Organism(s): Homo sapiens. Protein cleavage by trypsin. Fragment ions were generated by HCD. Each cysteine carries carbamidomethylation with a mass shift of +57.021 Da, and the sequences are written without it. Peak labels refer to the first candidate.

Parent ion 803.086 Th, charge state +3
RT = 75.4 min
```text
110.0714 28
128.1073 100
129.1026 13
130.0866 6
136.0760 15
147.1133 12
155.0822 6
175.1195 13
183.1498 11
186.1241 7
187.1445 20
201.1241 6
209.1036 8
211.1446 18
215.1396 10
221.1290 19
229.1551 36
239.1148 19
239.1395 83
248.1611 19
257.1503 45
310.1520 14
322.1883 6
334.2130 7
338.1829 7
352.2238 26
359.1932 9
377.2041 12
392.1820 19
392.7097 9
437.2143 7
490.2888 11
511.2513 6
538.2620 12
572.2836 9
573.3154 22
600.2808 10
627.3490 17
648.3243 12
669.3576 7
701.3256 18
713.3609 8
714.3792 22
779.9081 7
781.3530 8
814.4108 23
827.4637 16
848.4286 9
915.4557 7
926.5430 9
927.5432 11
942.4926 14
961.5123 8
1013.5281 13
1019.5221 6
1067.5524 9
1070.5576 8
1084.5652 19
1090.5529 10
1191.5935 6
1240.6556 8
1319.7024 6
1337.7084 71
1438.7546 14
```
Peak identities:
147.1133 y1 +K
248.1611 y2 +T
377.2041 y3 +E
490.2888 y4 +I
627.3490 y5 +H
714.3792 y6 +S
827.4637 y7 +L
942.4926 y8 +D
1013.5281 y9 +A
1084.5652 y10 +A
1240.6556 y12 +GV
1337.7084 y13 +P
669.3576 y13(2+)
1438.7546 y14 +T
1019.5221 y19(2+)
257.1503 b2 +[Acetyl]-LT
648.3243 b5 +LYD
1070.5576 b9
129.1026 y1-H2O
130.0866 y1-NH3
359.1932 y3-H2O
1319.7024 y13-H2O
239.1395 b2-H2O
352.2238 b3-H2O
128.1073 a1
229.1551 a2
155.0822 int(PG)
187.1445 int(TL-CO)
201.1241 int(LS)
209.1036 int(AH)
215.1396 int(TL)
239.1148 int(HT)
310.1520 int(AHT)
322.1883 int(IAH)
338.1829 int(LSH)
392.1820 int(LYD)
437.2143 int(DIAH)
511.2513 int(PGVAAD)
110.0714 imm. H
136.0760 imm. Y
First choice: [Acetyl]-LTLYDIAHTPGVAADLSHIETK, probability 99%
Elemental formula: C108H171N27O35 | Monoisotopic mass: 2406.2431 Da | Matched intensity: 74% | Bonds covered: 16 of 21 | Organism: Homo sapiens | Order not fixed by the main ion series: L1-T2, Y4-D5, I6-H8, G11-V12